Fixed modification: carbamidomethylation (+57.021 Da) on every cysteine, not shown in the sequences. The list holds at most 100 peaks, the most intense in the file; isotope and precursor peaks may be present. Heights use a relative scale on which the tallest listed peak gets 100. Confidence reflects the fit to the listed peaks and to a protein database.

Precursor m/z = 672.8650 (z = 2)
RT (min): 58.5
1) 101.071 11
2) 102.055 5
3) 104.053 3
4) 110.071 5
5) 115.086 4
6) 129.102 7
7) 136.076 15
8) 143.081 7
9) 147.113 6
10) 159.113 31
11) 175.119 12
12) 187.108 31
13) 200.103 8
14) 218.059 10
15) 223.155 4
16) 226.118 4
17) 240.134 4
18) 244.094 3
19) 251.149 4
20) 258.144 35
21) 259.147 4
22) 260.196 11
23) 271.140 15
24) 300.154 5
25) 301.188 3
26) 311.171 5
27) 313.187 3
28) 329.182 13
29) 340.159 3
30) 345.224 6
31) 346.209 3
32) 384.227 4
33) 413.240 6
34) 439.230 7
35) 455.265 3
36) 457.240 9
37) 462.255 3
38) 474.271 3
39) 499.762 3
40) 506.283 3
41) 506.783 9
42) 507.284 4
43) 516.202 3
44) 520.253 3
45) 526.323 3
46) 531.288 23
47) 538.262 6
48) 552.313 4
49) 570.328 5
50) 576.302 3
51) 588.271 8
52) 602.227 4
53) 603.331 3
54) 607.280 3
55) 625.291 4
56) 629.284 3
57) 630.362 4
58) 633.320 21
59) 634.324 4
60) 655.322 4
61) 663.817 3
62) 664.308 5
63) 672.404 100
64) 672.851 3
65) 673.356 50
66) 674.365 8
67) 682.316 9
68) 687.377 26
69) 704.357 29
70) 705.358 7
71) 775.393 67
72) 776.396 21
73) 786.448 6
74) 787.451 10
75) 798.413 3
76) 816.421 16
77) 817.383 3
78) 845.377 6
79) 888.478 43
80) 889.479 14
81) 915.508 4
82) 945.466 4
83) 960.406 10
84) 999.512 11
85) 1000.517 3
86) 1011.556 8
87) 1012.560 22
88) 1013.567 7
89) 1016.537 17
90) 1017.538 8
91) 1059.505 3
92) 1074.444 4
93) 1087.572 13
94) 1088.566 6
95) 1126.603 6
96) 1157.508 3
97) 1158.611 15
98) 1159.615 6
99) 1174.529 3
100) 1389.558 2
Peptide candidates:
1. SVAAQIAAGNSDIK (probable, 90%)
PTMs: none | Formula: C56H97N17O21 | Calculated monoisotopic mass: 1343.7045 Da | Explained intensity: 51% | Bond coverage: 11 of 13 | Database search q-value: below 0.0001
Fragment matches:
- 101.071: Imm-Q
- 115.086: int AA-CO
- 129.102: y1-H2O
- 143.081: int AA
- 147.113: y1
- 159.113: a2
- 187.108: b2
- 200.103: int AQ
- 240.134: b3-H2O
- 258.144: b3
- 259.147: b3 isotope
- 260.196: y2
- 271.140: int AAQ
- 301.188: a4
- 311.171: b4-H2O
- 313.187: int AQI
- 329.182: b4
- 384.227: int AAQI
- 439.230: b5-H2O
- 457.240: b5
- 462.255: y4
- 499.762: y10-H2O^2
- 552.313: b6-H2O
- 570.328: b6
- 576.302: y5
- 633.320: y6
- 634.324: y6 isotope
- 704.357: y7
- 705.358: y7 isotope
- 775.393: y8
- 776.396: y8 isotope
- 888.478: y9
- 889.479: y9 isotope
- 999.512: y10-NH3
- 1000.517: y10-NH3 isotope
- 1016.537: y10
- 1017.538: y10 isotope
- 1087.572: y11
- 1088.566: y11 isotope
- 1158.611: y12
- 1159.615: y12 isotope
Probably mixed in: HIDTASGYDNEEGVGEGIR, charge 3, m/z 673.64; its peaks: y1 175.119, b2 251.149, y3 345.224, y5 531.288, b5 538.262, b6 625.291, b7 682.316, y7 687.377, y8 816.421, b8 845.377, y9 945.466, b9 960.406, y10 1059.505, b10 1074.444, y11 1174.529, b13 1389.558

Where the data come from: A ground-truth metaproteomics dataset built to benchmark statistical methods for differential protein abundance. Six microbes were grown in biological quadruplicate under one or two conditions (temperature, light, medium, or closely related strains) and their peptides were mixed at defined ratios into three background matrices (mouse feces, sterile corn root, gnotobiotic mouse feces), giving 13 mixes of different complexity in quadruplicate; pure cultures were also measured. Digestion protease: trypsin. Tandem mass spectra were obtained on Orbitrap Exploris 480 by means of HCD fragmentation.